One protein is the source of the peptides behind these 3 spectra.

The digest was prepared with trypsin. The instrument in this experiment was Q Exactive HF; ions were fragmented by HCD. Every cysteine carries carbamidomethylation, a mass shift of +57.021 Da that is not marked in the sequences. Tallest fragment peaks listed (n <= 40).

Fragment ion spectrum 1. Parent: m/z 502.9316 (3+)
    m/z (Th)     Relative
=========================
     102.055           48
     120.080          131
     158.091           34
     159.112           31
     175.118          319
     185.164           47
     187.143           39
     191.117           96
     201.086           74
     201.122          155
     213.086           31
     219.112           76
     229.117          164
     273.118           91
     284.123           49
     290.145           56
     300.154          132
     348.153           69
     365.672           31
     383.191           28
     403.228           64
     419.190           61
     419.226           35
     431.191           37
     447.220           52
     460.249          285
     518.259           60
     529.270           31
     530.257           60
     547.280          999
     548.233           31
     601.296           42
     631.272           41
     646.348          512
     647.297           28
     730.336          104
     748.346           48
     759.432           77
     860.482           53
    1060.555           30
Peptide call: VEAFAETLVSGLDR, probability 0.99
Peak annotations:
102.055 → Imm-E
120.080 → Imm-F
158.091 → y1-NH3
175.118 → y1
191.117 → AF-CO internal
201.086 → EA internal
201.122 → a2
219.112 → AF internal
229.117 → b2
273.118 → y2-NH3
290.145 → y2
300.154 → b3
348.153 → EAF internal
403.228 → y3
419.190 → EAFA internal
419.226 → a4
447.220 → b4
460.249 → y4
518.259 → b5
529.270 → y5-H2O
530.257 → y5-NH3
547.280 → y5
646.348 → y6
647.297 → b6
730.336 → b7-H2O
748.346 → b7
759.432 → y7
860.482 → y8
1060.555 → y10

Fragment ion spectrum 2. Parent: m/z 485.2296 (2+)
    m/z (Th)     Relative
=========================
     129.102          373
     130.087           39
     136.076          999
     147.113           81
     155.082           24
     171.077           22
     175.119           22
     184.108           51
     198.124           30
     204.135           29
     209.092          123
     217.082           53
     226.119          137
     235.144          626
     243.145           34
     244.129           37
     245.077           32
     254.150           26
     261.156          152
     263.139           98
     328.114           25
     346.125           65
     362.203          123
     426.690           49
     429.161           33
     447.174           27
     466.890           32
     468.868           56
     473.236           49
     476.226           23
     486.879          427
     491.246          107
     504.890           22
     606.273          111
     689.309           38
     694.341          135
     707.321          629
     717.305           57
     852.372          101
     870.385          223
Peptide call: VYTDETNK, probability 0.99
Peak annotations:
129.102 → y1-H2O
130.087 → y1-NH3
136.076 → Imm-Y
147.113 → y1
217.082 → TD internal
235.144 → a2
243.145 → y2-H2O
244.129 → y2-NH3
245.077 → DE internal
261.156 → y2
263.139 → b2
328.114 → TDE-H2O internal
346.125 → TDE internal
362.203 → y3
426.690 → y7-H2O 2+
447.174 → TDET internal
473.236 → y4-H2O
476.226 → prec-H2O 2+
491.246 → y4
606.273 → y5
689.309 → y6-H2O
707.321 → y6
852.372 → y7-H2O
870.385 → y7

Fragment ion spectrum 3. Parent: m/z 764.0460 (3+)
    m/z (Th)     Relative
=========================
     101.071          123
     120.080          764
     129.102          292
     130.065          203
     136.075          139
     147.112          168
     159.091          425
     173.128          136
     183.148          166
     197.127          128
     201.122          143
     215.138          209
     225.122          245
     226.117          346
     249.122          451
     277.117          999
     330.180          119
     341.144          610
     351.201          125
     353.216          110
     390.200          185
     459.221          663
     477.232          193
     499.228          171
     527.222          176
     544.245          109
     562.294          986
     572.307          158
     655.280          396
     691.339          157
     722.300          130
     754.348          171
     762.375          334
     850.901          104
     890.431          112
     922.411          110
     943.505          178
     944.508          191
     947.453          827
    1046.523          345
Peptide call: FEISIPQDWQVGQAEPNGFK, probability 0.99
Peak annotations:
101.071 → Imm-Q
120.080 → Imm-F
129.102 → y1-H2O
147.112 → y1
159.091 → Imm-W
173.128 → IS-CO internal
201.122 → IS internal
226.117 → PQ internal
249.122 → a2
277.117 → b2
341.144 → PQD internal
351.201 → y3
390.200 → b3
459.221 → b4-H2O
477.232 → b4
527.222 → PQDW internal
562.294 → y5
572.307 → b5-H2O
655.280 → PQDWQ internal
691.339 → y6
754.348 → PQDWQV internal
762.375 → y7
850.901 → y15 2+
890.431 → y8
947.453 → y9
1046.523 → y10

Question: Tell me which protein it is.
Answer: PsbP domain-containing protein 3, chloroplastic (PPD3, Q9S720, Arabidopsis thaliana).

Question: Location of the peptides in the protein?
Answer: VYTDETNK (90-97), FEISIPQDWQVGQAEPNGFK (98-117), VEAFAETLVSGLDR (152-165).

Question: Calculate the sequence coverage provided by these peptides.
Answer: 42/247 residues (17%).